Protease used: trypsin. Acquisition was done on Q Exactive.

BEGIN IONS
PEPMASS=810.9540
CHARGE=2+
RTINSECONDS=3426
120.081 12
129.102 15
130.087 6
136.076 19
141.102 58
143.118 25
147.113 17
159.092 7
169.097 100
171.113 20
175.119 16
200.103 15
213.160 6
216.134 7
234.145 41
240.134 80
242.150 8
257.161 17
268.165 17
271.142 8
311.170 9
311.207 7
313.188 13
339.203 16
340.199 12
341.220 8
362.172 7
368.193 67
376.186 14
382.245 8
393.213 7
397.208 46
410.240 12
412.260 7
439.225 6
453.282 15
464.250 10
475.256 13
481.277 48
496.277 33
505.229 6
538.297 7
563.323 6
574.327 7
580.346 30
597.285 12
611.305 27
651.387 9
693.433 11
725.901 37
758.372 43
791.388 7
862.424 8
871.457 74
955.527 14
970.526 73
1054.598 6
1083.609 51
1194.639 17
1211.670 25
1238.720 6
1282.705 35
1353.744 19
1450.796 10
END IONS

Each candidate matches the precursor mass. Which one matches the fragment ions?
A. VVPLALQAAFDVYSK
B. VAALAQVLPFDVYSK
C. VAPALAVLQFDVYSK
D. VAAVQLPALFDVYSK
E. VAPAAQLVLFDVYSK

Answer: E
b and y ions matched in the spectrum: 6 for A, 10 for B, 13 for C, 12 for D and 20 for E.

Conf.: 99%
Peak identities:
* 120.081 = immonium F
* 129.102 = y1-H2O
* 130.087 = y1-NH3
* 136.076 = immonium Y
* 141.102 = internal-AP-CO
* 143.118 = a2
* 147.113 = y1
* 169.097 = internal-AP
* 171.113 = b2
* 200.103 = internal-AQ
* 213.160 = internal-LV
* 216.134 = y2-H2O
* 234.145 = y2
* 240.134 = internal-APA
* 242.150 = internal-QL
* 268.165 = b3
* 271.142 = internal-AAQ
* 311.170 = internal-APAA
* 311.207 = a4
* 313.188 = internal-AQL
* 339.203 = b4
* 341.220 = internal-QLV
* 362.172 = internal-FDV
* 368.193 = internal-PAAQ
* 376.186 = internal-LFD
* 382.245 = a5
* 397.208 = y3
* 410.240 = b5
* 475.256 = internal-VLFD
* 481.277 = internal-PAAQL
* 496.277 = y4
* 538.297 = b6
* 580.346 = internal-PAAQLV
* 611.305 = y5
* 651.387 = b7
* 725.901 = y13++
* 758.372 = y6
* 871.457 = y7
* 970.526 = y8
* 1083.609 = y9
* 1194.639 = y10-NH3
* 1211.670 = y10
* 1282.705 = y11
* 1353.744 = y12
* 1450.796 = y13